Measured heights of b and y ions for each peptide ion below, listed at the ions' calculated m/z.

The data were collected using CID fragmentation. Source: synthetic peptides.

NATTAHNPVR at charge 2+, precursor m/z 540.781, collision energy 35
175.119,70 = y_1;
186.087,90 = b_2;
274.187,20 = y_2;
287.135,60 = b_3;
311.675,50 = y_5^2;
347.193,50 = y_6^2;
371.240,340 = y_3;
388.183,20 = b_4;
397.717,160 = y_7^2;
448.241,999 = y_8^2;
459.220,60 = b_5;
483.759,240 = y_9^2;
485.283,430 = y_4;
596.279,200 = b_6;
622.342,649 = y_5;
693.379,440 = y_6;
710.322,220 = b_7;
794.427,569 = y_7;
807.374,20 = b_8;
895.474,300 = y_8;
906.443,160 = b_9

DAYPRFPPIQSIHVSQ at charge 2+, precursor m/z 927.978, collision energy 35
350.135,10 = b_3;
456.251,20 = y_8^2;
470.236,110 = y_4;
472.735,10 = b_8^2;
583.320,20 = y_5;
593.306,30 = b_10^2;
603.289,60 = b_5;
626.838,30 = y_11^2;
636.822,130 = b_11^2;
670.352,60 = y_6;
693.364,30 = b_12^2;
704.888,60 = y_12^2;
750.357,170 = b_6;
753.415,500 = y_13^2;
761.894,999 = b_13^2;
798.410,80 = y_7;
811.428,699 = b_14^2;
834.946,190 = y_14^2;
847.410,50 = b_7;
854.944,609 = b_15^2;
870.465,300 = y_15^2;
911.495,50 = y_8;
1008.547,40 = y_9;
1057.547,100 = b_9;
1105.600,180 = y_10;
1185.605,120 = b_10;
1252.668,70 = y_11;
1272.637,120 = b_11;
1385.721,400 = b_12;
1408.770,10 = y_12;
1505.822,40 = y_13;
1522.780,40 = b_13;
1708.881,20 = b_15

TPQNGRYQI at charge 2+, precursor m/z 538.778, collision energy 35
199.108,61 = b_2;
260.160,40 = y_2;
327.166,40 = b_3;
327.670,20 = b_6^2;
409.201,81 = b_7^2;
423.224,131 = y_3;
439.728,202 = y_7^2;
441.209,111 = b_4;
473.230,999 = b_8^2;
488.254,636 = y_8^2;
498.231,131 = b_5;
579.325,20 = y_4;
636.346,111 = y_5;
654.332,61 = b_6;
750.389,212 = y_6;
817.395,101 = b_7;
878.448,111 = y_7;
945.454,40 = b_8

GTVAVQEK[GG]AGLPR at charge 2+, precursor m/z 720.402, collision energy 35
258.145,70 = b_3;
272.172,799 = y_2;
329.182,130 = b_4;
378.230,20 = y_6^2;
385.256,300 = y_3;
428.250,170 = b_5;
442.277,529 = y_4;
464.248,20 = b_8^2;
499.767,90 = b_9^2;
506.780,30 = y_8^2;
513.314,509 = y_5;
528.278,30 = b_10^2;
556.309,260 = b_6;
584.820,70 = b_11^2;
591.833,450 = y_10^2;
633.346,80 = b_12^2;
641.367,200 = y_11^2;
685.352,260 = b_7;
691.891,290 = y_12^2;
755.452,300 = y_6;
884.495,480 = y_7;
927.489,250 = b_8;
998.527,350 = b_9;
1012.553,669 = y_8;
1055.548,250 = b_10;
1111.622,240 = y_9;
1168.632,999 = b_11;
1182.659,60 = y_10;
1265.685,70 = b_12;
1281.727,30 = y_11